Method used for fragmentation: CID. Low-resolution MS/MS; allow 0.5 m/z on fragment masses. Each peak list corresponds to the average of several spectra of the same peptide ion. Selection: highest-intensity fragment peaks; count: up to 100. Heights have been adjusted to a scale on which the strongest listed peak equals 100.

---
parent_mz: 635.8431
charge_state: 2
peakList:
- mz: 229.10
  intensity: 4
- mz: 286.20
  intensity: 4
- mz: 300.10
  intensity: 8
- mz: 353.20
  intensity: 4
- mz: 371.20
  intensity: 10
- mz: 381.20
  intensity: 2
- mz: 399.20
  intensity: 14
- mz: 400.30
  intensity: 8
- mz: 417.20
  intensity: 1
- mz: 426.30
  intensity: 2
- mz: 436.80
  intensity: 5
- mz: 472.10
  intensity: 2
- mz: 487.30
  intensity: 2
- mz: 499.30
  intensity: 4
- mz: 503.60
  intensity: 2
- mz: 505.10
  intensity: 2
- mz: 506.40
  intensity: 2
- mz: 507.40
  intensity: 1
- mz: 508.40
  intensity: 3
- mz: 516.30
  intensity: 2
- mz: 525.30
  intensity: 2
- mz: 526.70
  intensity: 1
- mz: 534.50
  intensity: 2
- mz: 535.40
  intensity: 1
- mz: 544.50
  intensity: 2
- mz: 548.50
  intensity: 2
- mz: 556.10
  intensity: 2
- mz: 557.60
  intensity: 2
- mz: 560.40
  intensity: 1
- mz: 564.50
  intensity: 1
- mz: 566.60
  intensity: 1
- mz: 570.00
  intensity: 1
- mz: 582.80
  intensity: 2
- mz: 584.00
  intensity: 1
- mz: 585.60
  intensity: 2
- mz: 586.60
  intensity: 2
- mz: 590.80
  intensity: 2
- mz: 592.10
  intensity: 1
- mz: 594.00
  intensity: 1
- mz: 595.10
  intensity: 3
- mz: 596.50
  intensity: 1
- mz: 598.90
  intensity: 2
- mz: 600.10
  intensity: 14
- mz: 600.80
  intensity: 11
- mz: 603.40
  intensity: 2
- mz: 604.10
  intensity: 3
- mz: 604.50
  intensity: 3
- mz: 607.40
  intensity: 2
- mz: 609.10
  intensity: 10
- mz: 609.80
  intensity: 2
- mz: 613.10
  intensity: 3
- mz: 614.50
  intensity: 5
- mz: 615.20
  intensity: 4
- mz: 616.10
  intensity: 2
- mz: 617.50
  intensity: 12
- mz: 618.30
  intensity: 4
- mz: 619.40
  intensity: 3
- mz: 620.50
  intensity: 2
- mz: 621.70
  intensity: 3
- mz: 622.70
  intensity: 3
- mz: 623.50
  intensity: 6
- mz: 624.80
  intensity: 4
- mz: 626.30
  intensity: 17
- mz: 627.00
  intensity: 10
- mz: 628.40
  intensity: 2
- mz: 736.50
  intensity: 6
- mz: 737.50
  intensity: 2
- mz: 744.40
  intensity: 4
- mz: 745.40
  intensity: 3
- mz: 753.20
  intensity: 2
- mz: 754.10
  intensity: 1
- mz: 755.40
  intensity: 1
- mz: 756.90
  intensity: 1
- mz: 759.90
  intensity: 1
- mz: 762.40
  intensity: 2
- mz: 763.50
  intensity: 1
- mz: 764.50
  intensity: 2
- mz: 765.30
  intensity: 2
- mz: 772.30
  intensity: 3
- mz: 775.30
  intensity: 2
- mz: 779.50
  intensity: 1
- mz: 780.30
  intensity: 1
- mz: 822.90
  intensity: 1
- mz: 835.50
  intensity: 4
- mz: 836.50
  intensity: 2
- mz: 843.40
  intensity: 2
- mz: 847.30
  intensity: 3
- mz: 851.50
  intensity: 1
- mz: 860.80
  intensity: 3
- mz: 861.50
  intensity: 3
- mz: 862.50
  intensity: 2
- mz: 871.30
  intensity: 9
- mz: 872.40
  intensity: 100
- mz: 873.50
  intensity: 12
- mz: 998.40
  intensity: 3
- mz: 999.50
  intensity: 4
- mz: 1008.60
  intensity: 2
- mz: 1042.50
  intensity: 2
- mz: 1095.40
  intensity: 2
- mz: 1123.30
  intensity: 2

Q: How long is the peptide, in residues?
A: Residues: 11.

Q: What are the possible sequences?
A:
1) IDAVPFEVPQR | near certain

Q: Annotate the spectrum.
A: 229.10 b2, 286.20 y2-NH3, 300.10 b3, 371.20 a4, 399.20 b4, 499.30 y4, 627.00 p-H2O 2+, 744.40 a7, 772.30 b7, 775.30 y6, 871.30 b8, 872.40 y7, 873.50 y7 isotope

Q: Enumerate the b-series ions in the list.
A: b2, b3, b4, b7 and b8.

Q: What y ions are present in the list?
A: y4, y6 and y7.

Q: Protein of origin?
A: Protein sts5 (sts5, O74454), residues 386 to 396.